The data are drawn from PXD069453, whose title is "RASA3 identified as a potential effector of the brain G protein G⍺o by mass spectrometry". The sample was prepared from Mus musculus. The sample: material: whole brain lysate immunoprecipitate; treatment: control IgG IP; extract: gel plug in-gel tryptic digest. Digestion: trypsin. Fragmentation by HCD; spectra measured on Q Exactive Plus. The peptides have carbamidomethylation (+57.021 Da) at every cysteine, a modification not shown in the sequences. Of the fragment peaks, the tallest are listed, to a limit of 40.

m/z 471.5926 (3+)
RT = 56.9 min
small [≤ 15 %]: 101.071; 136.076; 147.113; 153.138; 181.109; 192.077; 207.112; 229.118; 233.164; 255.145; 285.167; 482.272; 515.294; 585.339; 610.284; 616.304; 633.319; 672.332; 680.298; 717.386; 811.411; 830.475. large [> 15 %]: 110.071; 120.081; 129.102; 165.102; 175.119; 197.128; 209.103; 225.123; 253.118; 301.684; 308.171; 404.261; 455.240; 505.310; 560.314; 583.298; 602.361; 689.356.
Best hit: AHVFQIDPTTKR
Posterior probability: 99%
Chemical formula: C63H101N19O18
Share of listed intensity explained: 56%
Cleavages seen: 9 of 11
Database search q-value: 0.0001
Source protein: Homer protein homolog 3 (Homer3, Q99JP6)
Residues: 14-25
Residues the ladder does not order: A1-H2, T10-K11
Fragment matches:
ion	m/z
y5	602.361
Imm-F	120.081
b2	209.103
b3	308.171
y1	175.119
b5	583.298
y5++	301.684
y4	505.310
b4	455.240
Imm-H	110.071
y3	404.261
y6	717.386
Imm-Q	101.071
y5-NH3	585.339
int ID	229.118
a2	181.109
b7	811.411
y7	830.475